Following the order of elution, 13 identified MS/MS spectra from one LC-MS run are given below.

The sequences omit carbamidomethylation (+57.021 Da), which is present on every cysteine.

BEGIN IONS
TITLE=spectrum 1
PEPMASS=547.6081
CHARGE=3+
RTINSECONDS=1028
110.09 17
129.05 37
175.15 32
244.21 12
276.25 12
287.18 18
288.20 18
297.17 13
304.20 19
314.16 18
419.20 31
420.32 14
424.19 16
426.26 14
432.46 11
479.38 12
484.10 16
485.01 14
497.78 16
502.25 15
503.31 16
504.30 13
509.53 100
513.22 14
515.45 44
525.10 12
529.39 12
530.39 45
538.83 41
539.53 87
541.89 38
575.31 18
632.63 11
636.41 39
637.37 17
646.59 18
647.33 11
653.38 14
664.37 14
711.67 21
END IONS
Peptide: DSGTRRPPGAAPESSR
Confidence in the match: fairly confident, 90%
Calculated monoisotopic mass: 1639.8026 Da; Bond coverage: 3 of 15; Taxon: Mus musculus; Order taken from the database: S2-A11, P12-S15
Peaks accounted for: 175.15 y1 | 575.31 y5 | 288.20 y5++ | 509.53 y15+++ | 244.21 y2-H2O | 541.89 prec-H2O+++

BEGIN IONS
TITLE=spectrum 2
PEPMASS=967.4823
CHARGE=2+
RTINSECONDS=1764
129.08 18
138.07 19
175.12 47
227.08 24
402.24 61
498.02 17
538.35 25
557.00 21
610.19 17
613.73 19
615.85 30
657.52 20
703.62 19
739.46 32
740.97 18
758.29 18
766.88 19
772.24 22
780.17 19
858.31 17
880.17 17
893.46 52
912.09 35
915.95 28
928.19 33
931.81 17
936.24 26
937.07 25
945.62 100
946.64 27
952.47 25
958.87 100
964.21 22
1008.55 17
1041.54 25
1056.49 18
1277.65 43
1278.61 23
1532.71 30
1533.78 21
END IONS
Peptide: GTSRPGTPSAEAASTSSTLR
Confidence in the match: fairly confident, 90%
Calculated monoisotopic mass: 1932.9501 Da; Bond coverage: 5 of 19; Taxon: Mus musculus; Order taken from the database: G1-R4, P5-T7, P8-E11, A13-L19
Peaks accounted for: 175.12 y1 | 893.46 y9 | 1277.65 y13 | 1532.71 y16 | 766.88 y16++ | 402.24 b4 | 657.52 b7 | 1041.54 b11 | 557.00 b12++ | 538.35 b6-H2O or y11-H2O++ | 958.87 prec-H2O++ | 1278.61 y13 isotope | 1533.78 y16 isotope

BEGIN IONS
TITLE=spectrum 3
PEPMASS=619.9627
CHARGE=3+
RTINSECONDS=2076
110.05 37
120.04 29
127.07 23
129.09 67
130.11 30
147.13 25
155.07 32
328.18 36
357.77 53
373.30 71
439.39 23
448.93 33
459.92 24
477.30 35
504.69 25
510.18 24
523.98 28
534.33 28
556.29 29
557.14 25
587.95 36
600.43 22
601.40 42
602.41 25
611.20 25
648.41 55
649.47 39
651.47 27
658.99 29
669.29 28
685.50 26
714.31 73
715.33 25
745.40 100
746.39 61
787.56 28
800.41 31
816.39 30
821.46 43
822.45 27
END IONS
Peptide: EGDHTFINGAAPGSQASAK
Confidence in the match: fairly confident, 90%
Calculated monoisotopic mass: 1856.8653 Da; Bond coverage: 6 of 18; Taxon: Mus musculus; Order taken from the database: E1-H4, T5-I7, N8-A10, G13-A18
Peaks accounted for: 147.13 y1 | 648.41 y7 | 745.40 y8 | 373.30 y8++ | 816.39 y9 | 439.39 b4 | 800.41 b7 | 129.09 y1-H2O | 110.05 H immonium | 120.04 F immonium | 746.39 y8 isotope

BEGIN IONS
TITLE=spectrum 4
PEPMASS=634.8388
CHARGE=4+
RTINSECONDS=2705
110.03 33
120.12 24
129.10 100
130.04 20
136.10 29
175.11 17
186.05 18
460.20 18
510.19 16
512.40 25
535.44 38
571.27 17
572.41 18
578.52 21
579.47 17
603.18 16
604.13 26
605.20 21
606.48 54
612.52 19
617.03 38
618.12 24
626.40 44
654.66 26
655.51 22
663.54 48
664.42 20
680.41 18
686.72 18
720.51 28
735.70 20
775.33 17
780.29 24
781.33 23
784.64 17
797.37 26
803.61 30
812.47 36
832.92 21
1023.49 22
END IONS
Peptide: ISKEILTQGQLNSTSGVNKESFR
Confidence in the match: fairly confident, 90%
Calculated monoisotopic mass: 2535.3293 Da; Bond coverage: 5 of 22; Taxon: Mus musculus; Order taken from the database: I1-I5, L6-Q8, G9-T14, S15-V17, N18-F22
Peaks accounted for: 175.11 y1 | 780.29 y6 | 1023.49 y9 | 512.40 y9++ | 812.47 y15++ | 571.27 b5 | 803.61 y15-H2O++ | 606.48 y11++ or b11++ | 663.54 y12++ or b12++ | 120.12 F immonium

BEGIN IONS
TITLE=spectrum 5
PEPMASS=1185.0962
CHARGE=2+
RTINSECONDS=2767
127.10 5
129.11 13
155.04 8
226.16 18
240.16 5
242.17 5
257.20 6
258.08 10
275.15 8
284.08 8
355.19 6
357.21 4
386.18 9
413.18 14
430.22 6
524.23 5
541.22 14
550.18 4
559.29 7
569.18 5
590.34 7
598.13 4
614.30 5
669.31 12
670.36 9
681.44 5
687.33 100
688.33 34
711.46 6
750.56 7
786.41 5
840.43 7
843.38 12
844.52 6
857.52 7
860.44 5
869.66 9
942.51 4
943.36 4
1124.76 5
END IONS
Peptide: ASTPKEQDLEGATVVGVPGEEQK
Confidence in the match: fairly confident, 90%
Calculated monoisotopic mass: 2368.1758 Da; Bond coverage: 8 of 22; Taxon: Mus musculus; Order taken from the database: A1-P4, K5-E6, Q7-D8, L9-V15, G19-E21, Q22-K23
Peaks accounted for: 275.15 y2 | 590.34 y5 | 687.33 y6 | 786.41 y7 | 843.38 y8 | 357.21 b4 | 614.30 b6 | 857.52 b8 | 129.11 y1-H2O | 257.20 y2-H2O | 258.08 y2-NH3 | 386.18 y3-H2O | 669.31 y6-H2O | 869.66 y17-H2O++ | 242.17 b3-H2O | 840.43 b8-NH3 | 688.33 y6 isotope | 844.52 y8 isotope

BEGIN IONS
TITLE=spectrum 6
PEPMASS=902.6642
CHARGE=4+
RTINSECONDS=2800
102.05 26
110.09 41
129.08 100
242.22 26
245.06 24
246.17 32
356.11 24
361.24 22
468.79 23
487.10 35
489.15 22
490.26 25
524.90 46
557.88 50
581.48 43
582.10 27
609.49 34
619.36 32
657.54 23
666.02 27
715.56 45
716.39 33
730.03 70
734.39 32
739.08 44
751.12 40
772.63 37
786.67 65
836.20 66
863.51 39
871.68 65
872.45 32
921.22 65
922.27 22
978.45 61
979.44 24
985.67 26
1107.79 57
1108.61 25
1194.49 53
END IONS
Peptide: LKCGSGPVHISGQHLVAVEEDAESEDEDEEDVK
Confidence in the match: confident, 99%
Calculated monoisotopic mass: 3606.6268 Da; Bond coverage: 17 of 32; Taxon: Mus musculus; Order taken from the database: L1-K2, C3-H9, I10-H14, E20-D21, A22-E23, S24-E25, V32-K33
Peaks accounted for: 246.17 y2 | 361.24 y3 | 490.26 y4 | 619.36 y5 | 734.39 y6 | 863.51 y7 | 978.45 y8 | 1194.49 y10 | 242.22 b2 | 468.79 b9++ | 730.03 b14++ | 786.67 b15++ | 836.20 b16++ | 557.88 b16+++ | 871.68 b17++ | 581.48 b17+++ | 921.22 b18++ | 985.67 b19++ | 657.54 b19+++ | 1107.79 b21++ | 739.08 b21+++ | 129.08 y1-H2O | 110.09 H immonium | 979.44 y8 isotope

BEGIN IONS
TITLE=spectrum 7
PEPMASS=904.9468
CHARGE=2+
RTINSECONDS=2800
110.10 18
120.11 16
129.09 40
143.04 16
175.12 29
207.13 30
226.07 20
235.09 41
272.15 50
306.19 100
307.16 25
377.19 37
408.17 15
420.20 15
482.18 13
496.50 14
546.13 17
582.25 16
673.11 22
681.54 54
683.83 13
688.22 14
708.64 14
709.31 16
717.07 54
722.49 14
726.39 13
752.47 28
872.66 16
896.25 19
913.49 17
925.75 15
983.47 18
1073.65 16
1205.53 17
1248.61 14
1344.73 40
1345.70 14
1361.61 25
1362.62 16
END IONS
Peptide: SFAAAPSSCGFQVARPR
Confidence in the match: confident, 99%
Calculated monoisotopic mass: 1807.8788 Da; Bond coverage: 7 of 16; Taxon: Mus musculus; Order taken from the database: S1-F2, P6-F11, Q12-R15
Peaks accounted for: 175.12 y1 | 272.15 y2 | 726.39 y6 | 1361.61 y12 | 681.54 y12++ | 717.07 y13++ | 752.47 y14++ | 235.09 b2 | 306.19 b3 | 377.19 b4 | 482.18 y4-NH3 | 709.31 y6-NH3 | 913.49 y8-NH3 | 207.13 a2 | 420.20 a5 | 896.25 prec-H2O++ | 120.11 F immonium | 1362.62 y12 isotope

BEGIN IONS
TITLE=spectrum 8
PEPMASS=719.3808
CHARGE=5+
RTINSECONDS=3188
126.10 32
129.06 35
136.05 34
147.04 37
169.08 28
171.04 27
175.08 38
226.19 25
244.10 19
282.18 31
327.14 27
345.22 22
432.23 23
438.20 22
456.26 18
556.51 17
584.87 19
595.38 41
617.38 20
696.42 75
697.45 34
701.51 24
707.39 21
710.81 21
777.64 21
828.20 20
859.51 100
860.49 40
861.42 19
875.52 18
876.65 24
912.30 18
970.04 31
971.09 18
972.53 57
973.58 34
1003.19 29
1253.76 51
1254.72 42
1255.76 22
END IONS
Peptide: SSSTEPPPPVRQEPAPKPNNKTPAILYTYSGLR
Confidence in the match: fairly confident, 90%
Calculated monoisotopic mass: 3591.8685 Da; Bond coverage: 9 of 32; Taxon: Mus musculus; Order taken from the database: S1-P7, P8-Q12, E13-T22, P23-I25, G31-R33
Peaks accounted for: 345.22 y3 | 432.23 y4 | 595.38 y5 | 696.42 y6 | 859.51 y7 | 972.53 y8 | 1253.76 y11 | 777.64 y21+++ | 970.04 y26+++ | 912.30 b26+++ | 327.14 y3-H2O | 244.10 b3-H2O | 147.04 a2 | 175.08 b2 or y1 | 136.05 Y immonium | 697.45 y6 isotope | 860.49 y7 isotope | 973.58 y8 isotope

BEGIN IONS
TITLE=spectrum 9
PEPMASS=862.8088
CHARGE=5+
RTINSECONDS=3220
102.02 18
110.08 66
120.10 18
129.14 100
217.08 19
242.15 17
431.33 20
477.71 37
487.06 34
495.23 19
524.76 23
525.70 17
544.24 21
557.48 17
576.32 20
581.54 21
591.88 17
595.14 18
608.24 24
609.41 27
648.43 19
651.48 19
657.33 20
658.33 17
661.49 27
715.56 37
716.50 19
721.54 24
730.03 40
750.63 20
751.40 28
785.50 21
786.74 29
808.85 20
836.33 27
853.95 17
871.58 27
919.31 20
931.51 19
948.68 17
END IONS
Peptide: LKCGSGPVHISGQHLVAVEEDAESEDEDEEDVKLLGM(+15.99)SGK
Confidence in the match: fairly confident, 90%
Calculated monoisotopic mass: 4309.0002 Da; Bond coverage: 7 of 39; Taxon: Mus musculus; Order taken from the database: L1-K2, C3-H14, V16-D31, V32-K33, G36-K40
Peaks accounted for: 495.23 y5 | 608.24 y6 | 721.54 y7 | 948.68 y9 | 242.15 b2 | 730.03 b14++ | 786.74 b15++ | 129.14 y1-H2O | 931.51 y9-NH3 | 661.49 b13++ or y12++ | 110.08 H immonium

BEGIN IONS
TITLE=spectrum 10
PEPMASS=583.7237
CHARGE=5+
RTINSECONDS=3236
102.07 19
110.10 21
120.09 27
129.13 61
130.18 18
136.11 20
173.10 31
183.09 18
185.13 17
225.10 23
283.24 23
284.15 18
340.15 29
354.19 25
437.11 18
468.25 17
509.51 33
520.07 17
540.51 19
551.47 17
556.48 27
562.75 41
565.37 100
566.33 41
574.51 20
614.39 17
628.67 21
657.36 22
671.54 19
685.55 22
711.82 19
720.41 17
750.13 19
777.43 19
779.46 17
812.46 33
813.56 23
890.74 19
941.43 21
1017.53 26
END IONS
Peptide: KLSQTVGPKETSLEGATAVPLEIPPSHK
Confidence in the match: fairly confident, 90%
Calculated monoisotopic mass: 2913.5811 Da; Bond coverage: 6 of 27; Taxon: Mus musculus; Order taken from the database: K1-V6, G7-L13, G15-V19, P20-I23, P25-K28
Peaks accounted for: 468.25 y4 | 565.37 y5 | 283.24 y5++ | 1017.53 y9 | 509.51 y9++ | 657.36 b6 | 685.55 b13++ | 750.13 b14++ | 129.13 y1-H2O | 354.19 y3-NH3 | 225.10 b2-NH3 | 110.10 H immonium | 566.33 y5 isotope

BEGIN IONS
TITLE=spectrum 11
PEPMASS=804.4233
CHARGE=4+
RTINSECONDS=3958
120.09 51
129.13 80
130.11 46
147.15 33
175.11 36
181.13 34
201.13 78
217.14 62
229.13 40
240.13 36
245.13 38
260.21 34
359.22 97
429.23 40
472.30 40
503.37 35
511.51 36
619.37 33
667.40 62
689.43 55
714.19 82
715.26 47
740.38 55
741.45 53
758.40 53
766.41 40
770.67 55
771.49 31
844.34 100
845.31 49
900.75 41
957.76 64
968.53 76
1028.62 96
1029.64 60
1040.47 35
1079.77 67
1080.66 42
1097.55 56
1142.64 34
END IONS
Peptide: QKVEGSEPTTPFNLFIGNLNPNKSVNELK
Confidence in the match: confident, 99%
Calculated monoisotopic mass: 3213.6670 Da; Bond coverage: 12 of 28; Taxon: Mus musculus; Order taken from the database: Q1-E7, P8-T10, P11-F12, I16-L19, P21-K23, S24-V25, N26-E27
Peaks accounted for: 147.15 y1 | 260.21 y2 | 503.37 y4 | 689.43 y6 | 1028.62 y9 | 1142.64 y10 | 770.67 y14++ | 844.34 y15++ | 900.75 y16++ | 957.76 y17++ | 1079.77 y19++ | 758.40 b7 | 229.13 a2 | 129.13 b2++ or y1-H2O | 120.09 F immonium | 1029.64 y9 isotope

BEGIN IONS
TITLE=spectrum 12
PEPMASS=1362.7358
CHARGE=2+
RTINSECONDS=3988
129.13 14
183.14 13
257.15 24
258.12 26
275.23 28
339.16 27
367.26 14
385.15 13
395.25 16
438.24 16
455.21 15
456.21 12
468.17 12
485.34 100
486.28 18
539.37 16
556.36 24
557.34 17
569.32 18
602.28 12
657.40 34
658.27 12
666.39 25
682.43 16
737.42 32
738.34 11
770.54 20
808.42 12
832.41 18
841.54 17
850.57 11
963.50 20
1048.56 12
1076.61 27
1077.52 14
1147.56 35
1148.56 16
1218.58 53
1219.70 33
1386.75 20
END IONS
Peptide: KGPTAFTEMLAAPAPESALAITAPIQK
Confidence in the match: confident, 99%
Calculated monoisotopic mass: 2723.4568 Da; Bond coverage: 15 of 26; Taxon: Mus musculus; Order taken from the database: K1-A5, T7-E8, P13-A14, P15-S17, A18-L19, P24-I25, Q26-K27
Peaks accounted for: 275.23 y2 | 485.34 y4 | 556.36 y5 | 657.40 y6 | 770.54 y7 | 841.54 y8 | 455.21 b5 | 602.28 b6 | 832.41 b8 | 963.50 b9 | 1076.61 b10 | 1147.56 b11 | 1218.58 b12 | 1386.75 b14 | 850.57 b17++ | 129.13 y1-H2O | 257.15 y2-H2O | 258.12 y2-NH3 | 539.37 y5-NH3 | 367.26 b4-NH3 | 438.24 b5-NH3 | 1048.56 a10 | 486.28 y4 isotope | 658.27 y6 isotope | 1077.52 b10 isotope | 1148.56 b11 isotope | 1219.70 b12 isotope

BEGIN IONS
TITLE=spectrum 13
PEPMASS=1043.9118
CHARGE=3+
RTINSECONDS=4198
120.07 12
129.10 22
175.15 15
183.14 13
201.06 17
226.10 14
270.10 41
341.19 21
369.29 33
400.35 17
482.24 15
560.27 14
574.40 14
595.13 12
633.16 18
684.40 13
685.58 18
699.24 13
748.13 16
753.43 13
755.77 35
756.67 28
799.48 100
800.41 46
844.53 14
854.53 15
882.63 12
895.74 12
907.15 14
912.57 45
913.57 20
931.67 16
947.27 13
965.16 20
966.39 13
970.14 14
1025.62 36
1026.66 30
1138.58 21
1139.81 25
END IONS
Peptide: LSETETGKHVSILDLPGDVLIIPQATLGGR
Confidence in the match: fairly confident, 90%
Calculated monoisotopic mass: 3128.7081 Da; Bond coverage: 10 of 29; Taxon: Mus musculus; Order taken from the database: L1-S2, E3-E5, T6-D14, L15-D18, P23-Q24, A25-G29
Peaks accounted for: 175.15 y1 | 574.40 y6 | 799.48 y8 | 400.35 y8++ | 912.57 y9 | 1025.62 y10 | 1138.58 y11 | 201.06 b2 | 560.27 b5 | 755.77 b14++ | 947.27 b18++ | 684.40 y7-H2O | 183.14 b2-H2O | 800.41 y8 isotope | 913.57 y9 isotope | 1026.66 y10 isotope

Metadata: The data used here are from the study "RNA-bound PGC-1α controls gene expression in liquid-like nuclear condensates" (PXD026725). Taxonomy: Mus musculus. Digest: trypsin. Fragments were measured at unit resolution, so match them within 0.5 m/z.